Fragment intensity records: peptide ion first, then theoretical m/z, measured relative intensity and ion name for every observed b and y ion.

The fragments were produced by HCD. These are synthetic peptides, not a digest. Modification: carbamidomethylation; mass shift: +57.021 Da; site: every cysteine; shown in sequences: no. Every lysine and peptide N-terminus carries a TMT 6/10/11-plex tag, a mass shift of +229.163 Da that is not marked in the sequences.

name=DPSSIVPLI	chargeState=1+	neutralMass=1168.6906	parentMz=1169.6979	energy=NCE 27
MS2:
[342.239]=2.0 y3
[345.197]=9.0 b1
[441.307]=1.0 y4
[529.282]=2.0 b3
[616.314]=5.0 b4
[729.398]=30.0 b5
[825.508]=4.0 y8
[828.466]=100.0 b6
[925.519]=2.0 b7
[1038.603]=7.0 b8

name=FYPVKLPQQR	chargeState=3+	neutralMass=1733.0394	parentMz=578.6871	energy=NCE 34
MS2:
[175.119]=40.0 y1
[264.648]=1.0 y4^2+
[303.178]=5.0 y2
[377.239]=33.0 b1
[431.236]=1.0 y3
[499.819]=8.0 y6^2+
[528.289]=24.0 y4
[540.302]=32.0 b2
[547.344]=74.0 b5^2+
[549.353]=3.0 y7^2+
[597.880]=60.0 y8^2+
[603.886]=100.0 b6^2+
[641.373]=8.0 y5
[652.413]=2.0 b7^2+
[679.411]=35.0 y9^2+
[716.442]=19.0 b8^2+
[736.423]=2.0 b4
[780.471]=17.0 b9^2+
[998.631]=2.0 y6
[1194.752]=2.0 y8

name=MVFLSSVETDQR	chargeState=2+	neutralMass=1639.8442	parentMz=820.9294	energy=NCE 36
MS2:
[175.119]=12.0 y1
[303.178]=100.0 y2
[361.211]=32.0 b1
[418.204]=2.0 y3
[460.279]=28.0 b2
[519.252]=9.0 y4
[607.348]=32.0 b3
[648.295]=3.0 y5
[720.432]=20.0 b4
[747.363]=2.0 y6
[807.464]=14.0 b5
[834.395]=6.0 y7
[894.496]=14.0 b6
[921.427]=14.0 y8
[993.564]=7.0 b7
[1034.511]=12.0 y9
[1122.607]=10.0 b8
[1181.580]=22.0 y10
[1223.654]=2.0 b9
[1280.648]=18.0 y11
[1338.681]=19.0 b10
[1466.740]=3.0 b11

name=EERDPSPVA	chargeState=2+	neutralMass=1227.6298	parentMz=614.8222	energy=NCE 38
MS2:
[189.123]=5.0 y2
[286.176]=54.0 y3
[359.213]=14.0 b1
[373.208]=5.0 y4
[380.195]=100.0 b4^2+
[428.722]=6.0 b5^2+
[470.261]=11.0 y5
[472.238]=30.0 b6^2+
[488.255]=9.0 b2
[520.764]=19.0 b7^2+
[570.298]=32.0 b8^2+
[644.357]=5.0 b3
[741.389]=8.0 y7
[759.383]=25.0 b4
[870.432]=15.0 y8
[943.468]=8.0 b6

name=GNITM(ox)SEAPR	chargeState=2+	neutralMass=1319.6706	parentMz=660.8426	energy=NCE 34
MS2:
[175.119]=23.0 y1
[272.172]=23.0 y2
[287.192]=14.0 b1
[343.209]=100.0 y3
[401.235]=20.0 b2
[472.251]=6.0 y4
[514.319]=22.0 b3
[559.283]=10.0 y5
[706.319]=3.0 y6
[762.402]=8.0 b5
[807.367]=6.0 y7
[849.434]=5.0 b6
[920.451]=3.0 y8
[978.476]=31.0 b7
[1049.513]=30.0 b8

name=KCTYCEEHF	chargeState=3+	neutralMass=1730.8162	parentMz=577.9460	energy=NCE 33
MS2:
[166.086]=4.0 y1
[294.218]=2.0 b1^2+
[303.145]=22.0 y2
[374.233]=2.0 b2^2+
[424.757]=3.0 b3^2+
[432.188]=4.0 y3
[506.289]=10.0 b4^2+
[586.304]=15.0 b5^2+
[650.825]=44.0 b6^2+
[715.346]=100.0 b7^2+
[783.876]=3.0 b8^2+

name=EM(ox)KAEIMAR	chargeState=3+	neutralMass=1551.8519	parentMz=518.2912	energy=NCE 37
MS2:
[175.119]=100.0 y1
[246.156]=4.1 y2
[359.213]=22.4 b1
[377.197]=6.1 y3
[432.257]=8.2 b3^2+
[467.775]=8.2 b4^2+
[490.281]=36.7 y4
[524.313]=31.6 y7^2+
[532.297]=44.9 b5^2+
[588.839]=35.7 b6^2+
[597.830]=5.1 y8^2+
[619.323]=6.1 y5
[654.359]=25.5 b7^2+
[689.877]=11.2 b8^2+
[690.360]=28.6 y6

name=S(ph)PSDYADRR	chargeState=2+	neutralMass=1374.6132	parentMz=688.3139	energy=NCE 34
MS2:
[175.119]=100.0 y1
[331.220]=65.0 y2
[340.677]=3.0 y5^2+
[397.169]=41.0 b1
[490.233]=5.0 y8^2+
[601.258]=5.0 b8^2+
[680.347]=20.0 y5
[696.280]=16.0 b4
[930.381]=3.0 b6
[979.459]=12.0 y8
[1045.408]=14.0 b7

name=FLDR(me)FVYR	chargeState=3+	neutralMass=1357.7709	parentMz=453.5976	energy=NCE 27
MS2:
[175.119]=32.0 y1
[292.663]=6.0 y4^2+
[338.182]=13.0 y2
[377.239]=9.0 b1
[377.722]=100.0 y5^2+
[388.237]=27.0 b4^2+
[437.251]=17.0 y3
[461.771]=9.0 b5^2+
[490.323]=9.0 b2
[491.777]=4.0 y7^2+
[511.305]=23.0 b6^2+
[584.319]=24.0 y4
[592.837]=32.0 b7^2+
[605.350]=59.0 b3